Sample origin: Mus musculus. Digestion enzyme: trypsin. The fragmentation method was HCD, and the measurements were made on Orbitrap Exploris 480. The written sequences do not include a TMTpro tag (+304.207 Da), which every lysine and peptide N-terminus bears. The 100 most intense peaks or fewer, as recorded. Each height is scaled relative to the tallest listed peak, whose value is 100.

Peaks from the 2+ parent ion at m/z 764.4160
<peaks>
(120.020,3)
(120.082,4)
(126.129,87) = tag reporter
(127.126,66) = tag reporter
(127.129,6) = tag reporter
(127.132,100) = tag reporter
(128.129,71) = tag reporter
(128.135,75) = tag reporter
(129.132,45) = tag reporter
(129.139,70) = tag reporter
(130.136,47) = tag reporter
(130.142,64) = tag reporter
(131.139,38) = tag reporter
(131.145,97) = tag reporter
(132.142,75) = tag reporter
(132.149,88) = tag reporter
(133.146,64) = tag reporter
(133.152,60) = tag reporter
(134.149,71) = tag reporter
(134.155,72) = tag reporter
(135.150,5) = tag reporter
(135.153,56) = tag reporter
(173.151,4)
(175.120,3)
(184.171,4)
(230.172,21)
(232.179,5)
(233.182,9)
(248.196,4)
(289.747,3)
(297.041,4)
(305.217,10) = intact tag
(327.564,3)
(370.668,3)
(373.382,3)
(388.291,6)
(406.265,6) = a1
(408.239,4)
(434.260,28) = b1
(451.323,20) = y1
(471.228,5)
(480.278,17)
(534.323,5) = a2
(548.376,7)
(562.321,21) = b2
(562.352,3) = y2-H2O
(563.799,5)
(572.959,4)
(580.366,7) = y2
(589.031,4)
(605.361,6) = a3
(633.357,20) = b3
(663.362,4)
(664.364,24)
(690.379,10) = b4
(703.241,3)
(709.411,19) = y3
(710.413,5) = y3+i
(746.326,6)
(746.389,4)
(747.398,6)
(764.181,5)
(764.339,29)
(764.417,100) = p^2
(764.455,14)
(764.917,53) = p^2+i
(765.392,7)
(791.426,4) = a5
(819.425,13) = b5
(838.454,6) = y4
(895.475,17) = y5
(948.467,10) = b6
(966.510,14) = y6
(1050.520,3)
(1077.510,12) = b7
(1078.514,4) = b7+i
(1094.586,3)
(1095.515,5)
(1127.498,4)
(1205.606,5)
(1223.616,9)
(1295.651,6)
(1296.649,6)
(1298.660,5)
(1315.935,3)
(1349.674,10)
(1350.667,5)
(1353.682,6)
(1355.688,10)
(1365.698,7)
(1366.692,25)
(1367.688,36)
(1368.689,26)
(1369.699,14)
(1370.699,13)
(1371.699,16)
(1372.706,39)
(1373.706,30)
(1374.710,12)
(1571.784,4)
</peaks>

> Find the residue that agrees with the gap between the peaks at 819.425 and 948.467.
The gap is 129.042, which matches glutamate (E), residue mass 129.043.

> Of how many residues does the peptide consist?
8 residues.

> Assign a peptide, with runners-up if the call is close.
EQAGEEEK, 0.99

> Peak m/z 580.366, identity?
You are looking at y2 at m/z 580.366, which corresponds to the last 2 residues (EK), charge 1+.

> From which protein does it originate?
Sodium channel protein type 2 subunit alpha (Scn2a, B1AWN6), residues 512 to 519.

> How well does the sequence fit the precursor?
The m/z calculates to 764.4109, so the error is +6.6 ppm.

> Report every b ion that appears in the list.
b1, b2, b3, b4, b5, b6 and b7.